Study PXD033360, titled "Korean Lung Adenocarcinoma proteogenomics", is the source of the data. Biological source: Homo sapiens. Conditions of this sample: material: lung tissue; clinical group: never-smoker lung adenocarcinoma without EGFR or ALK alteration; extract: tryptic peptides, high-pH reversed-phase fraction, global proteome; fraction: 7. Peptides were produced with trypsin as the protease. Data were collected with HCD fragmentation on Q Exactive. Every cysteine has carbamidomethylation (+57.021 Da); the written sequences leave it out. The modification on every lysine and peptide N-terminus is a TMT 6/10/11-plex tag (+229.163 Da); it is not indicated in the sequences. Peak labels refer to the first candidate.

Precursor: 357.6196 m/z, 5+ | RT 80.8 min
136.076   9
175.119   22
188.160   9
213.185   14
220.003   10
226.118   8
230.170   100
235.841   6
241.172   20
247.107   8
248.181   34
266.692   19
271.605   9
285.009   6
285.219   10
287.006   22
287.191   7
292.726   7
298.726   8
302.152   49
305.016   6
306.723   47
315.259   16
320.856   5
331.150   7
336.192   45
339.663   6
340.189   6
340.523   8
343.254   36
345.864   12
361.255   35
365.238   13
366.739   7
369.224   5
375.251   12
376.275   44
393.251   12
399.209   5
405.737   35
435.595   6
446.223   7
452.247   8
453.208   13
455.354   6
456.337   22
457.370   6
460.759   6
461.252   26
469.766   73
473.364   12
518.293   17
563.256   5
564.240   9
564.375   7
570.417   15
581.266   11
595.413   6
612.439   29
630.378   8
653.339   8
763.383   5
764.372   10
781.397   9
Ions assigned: immonium Y (136.076), intact tag (230.170), y2(2+) (266.692), b3(2+) (306.723), a1 (315.259), b1 (343.254), y6(3+) (345.864), b4-17(2+) (366.739), b4(2+) (375.251), y1 (376.275), y4(2+) (405.737), b2 (456.337), y5-18(2+) (460.759), y5-17(2+) (461.252), y5(2+) (469.766), y6(2+) (518.293), int. QYDR (563.256), b3-17 (595.413), b3 (612.439), y3-17 (630.378)
Top candidate: IIRHPQYDRK - 99%
Molecular formula: C75[13C]8H136N22[15N]2O19; Calculated monoisotopic mass: 1783.0623 Da; Stretches of unproven order: Y7-D8